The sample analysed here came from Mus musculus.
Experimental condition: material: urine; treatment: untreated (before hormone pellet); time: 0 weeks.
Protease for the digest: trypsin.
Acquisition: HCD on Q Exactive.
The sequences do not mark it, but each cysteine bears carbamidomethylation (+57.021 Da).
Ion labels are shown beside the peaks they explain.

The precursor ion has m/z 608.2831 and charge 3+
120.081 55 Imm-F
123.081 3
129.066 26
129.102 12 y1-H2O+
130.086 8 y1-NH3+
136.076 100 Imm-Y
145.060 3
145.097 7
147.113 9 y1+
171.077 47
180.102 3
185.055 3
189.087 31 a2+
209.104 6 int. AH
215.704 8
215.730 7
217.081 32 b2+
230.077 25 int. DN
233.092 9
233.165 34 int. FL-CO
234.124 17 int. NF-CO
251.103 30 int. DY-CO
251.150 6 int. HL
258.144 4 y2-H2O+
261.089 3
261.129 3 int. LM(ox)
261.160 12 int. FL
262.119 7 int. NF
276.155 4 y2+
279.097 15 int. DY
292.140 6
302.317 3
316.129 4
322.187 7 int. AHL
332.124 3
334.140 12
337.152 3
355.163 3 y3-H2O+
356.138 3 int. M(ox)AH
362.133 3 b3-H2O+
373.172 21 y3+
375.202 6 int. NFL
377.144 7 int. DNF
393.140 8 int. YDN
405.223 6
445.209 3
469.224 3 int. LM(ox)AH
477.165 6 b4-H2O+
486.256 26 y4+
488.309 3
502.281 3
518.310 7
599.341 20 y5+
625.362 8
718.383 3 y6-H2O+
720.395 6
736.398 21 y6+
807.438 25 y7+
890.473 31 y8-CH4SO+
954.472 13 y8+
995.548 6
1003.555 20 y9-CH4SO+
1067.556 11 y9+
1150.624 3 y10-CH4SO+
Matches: {"TDYDNFLM(ox)AHLIN(-nh3)EK": 0.75}